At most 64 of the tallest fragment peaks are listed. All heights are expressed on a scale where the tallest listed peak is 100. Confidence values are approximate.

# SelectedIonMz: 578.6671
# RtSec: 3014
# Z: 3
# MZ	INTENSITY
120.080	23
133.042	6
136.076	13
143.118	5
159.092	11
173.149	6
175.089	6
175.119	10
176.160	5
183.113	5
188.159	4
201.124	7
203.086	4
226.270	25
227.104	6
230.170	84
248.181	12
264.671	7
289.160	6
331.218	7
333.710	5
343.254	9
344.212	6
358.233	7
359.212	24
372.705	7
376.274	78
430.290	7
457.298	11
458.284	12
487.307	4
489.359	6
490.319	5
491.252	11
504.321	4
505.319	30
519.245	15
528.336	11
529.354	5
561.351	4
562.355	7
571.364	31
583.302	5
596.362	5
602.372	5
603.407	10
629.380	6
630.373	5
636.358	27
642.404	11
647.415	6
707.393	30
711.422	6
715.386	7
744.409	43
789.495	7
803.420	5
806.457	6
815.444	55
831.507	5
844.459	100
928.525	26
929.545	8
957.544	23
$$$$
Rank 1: (tmt)-QVATDALVAMEK(tmt) (firm)
Mods: a TMT 6/10/11-plex tag on the N-terminus and a TMT 6/10/11-plex tag on K12
Formula: C70[13C]8H134N16[15N]2O23S
Share of listed intensity explained: 44%
Protein match: RNA-splicing ligase RtcB homolog (RTCB, Q9Y3I0)
Residues: 268-279
Organism: Homo sapiens
Residues the ladder does not order: none
Labelled peaks: whole tag at 230.170, b1 at 358.233, y1 at 376.274, b2 at 457.298, y2-H2O at 487.307, y2 at 505.319, b3 at 528.336, b4 at 629.380, y3 at 636.358, y4 at 707.393, b5 at 744.409, y5 at 806.457, b6 at 815.444, b7 at 928.525

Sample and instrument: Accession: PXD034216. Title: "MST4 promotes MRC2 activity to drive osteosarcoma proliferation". Origin (species): Homo sapiens. Recorded for this sample: strain: SaOS-2; material: osteosarcoma cells; tmt mix: MST4 overexpression and empty vector control, three replicates each. Digestion enzyme: trypsin. Instrument: Orbitrap Fusion; fragmentation: HCD.